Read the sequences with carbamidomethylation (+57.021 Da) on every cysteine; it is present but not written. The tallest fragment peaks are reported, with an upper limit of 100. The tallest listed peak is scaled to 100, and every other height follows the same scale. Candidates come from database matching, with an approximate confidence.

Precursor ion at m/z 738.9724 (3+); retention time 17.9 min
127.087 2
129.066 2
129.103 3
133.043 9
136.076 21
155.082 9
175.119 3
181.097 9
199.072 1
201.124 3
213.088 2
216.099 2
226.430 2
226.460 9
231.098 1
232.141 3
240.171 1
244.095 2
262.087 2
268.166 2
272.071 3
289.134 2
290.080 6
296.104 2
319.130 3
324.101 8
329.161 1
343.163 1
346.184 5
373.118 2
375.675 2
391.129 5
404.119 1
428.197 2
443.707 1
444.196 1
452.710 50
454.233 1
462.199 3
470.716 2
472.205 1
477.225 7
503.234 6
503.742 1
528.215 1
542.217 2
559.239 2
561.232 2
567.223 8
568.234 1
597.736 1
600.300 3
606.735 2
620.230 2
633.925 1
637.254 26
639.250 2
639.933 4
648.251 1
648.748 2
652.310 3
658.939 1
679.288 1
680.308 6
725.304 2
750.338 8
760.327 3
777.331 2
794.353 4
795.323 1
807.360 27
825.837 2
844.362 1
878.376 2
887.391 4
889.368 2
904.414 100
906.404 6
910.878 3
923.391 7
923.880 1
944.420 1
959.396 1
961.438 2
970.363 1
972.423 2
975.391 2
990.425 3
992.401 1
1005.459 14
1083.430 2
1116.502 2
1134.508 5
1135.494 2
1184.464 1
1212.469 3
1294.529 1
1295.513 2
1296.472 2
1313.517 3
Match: YCKDINECET(-h2o)P(ox)GICMNGR - 90%
PTMs: dehydration on T10 and oxidation on P11
Chemical formula: C88H139N27O32S4
Intensity explained: 36%
Bonds covered: 15 of 17
Peaks accounted for:
| m/z | ion |
|---|---|
| 133.04 | immonium C(cam) |
| 136.08 | immonium Y |
| 175.12 | y1 |
| 232.14 | y2 |
| 296.10 | a2 |
| 319.13 | y5 2+ |
| 324.10 | b2 |
| 329.16 | y3-NH3 |
| 343.16 | internal-DIN |
| 346.18 | y3 |
| 373.12 | internal-CET(-h2o) |
| 375.68 | y6 2+ |
| 462.20 | b7 2+ |
| 472.21 | internal-DINE |
| 477.23 | y4 |
| 542.22 | b8 2+ |
| 567.22 | b4 |
| 597.74 | b9-H2O 2+ |
| 606.74 | b9 2+ |
| 620.23 | y5-NH3 |
| 637.25 | y5 |
| 639.25 | b10-H2O 2+ |
| 648.25 | b10 2+ |
| 648.75 | b10 2+ isotope |
| 652.31 | a5 |
| 680.31 | b5 |
| 750.34 | y6 |
| 777.33 | b6-NH3 |
| 794.35 | b6 |
| 807.36 | y7 |
| 923.39 | b7 |
| 992.40 | b16 2+ |
| 1083.43 | b8 |
| 1184.46 | a9 |
| 1212.47 | b9 |
| 1295.51 | b10 |

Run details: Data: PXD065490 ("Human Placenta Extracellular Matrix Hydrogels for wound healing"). This one is from Homo sapiens. Sample details: material: decellularized placental extracellular matrix. enzyme=trypsin. Instrument used: Orbitrap Exploris 480.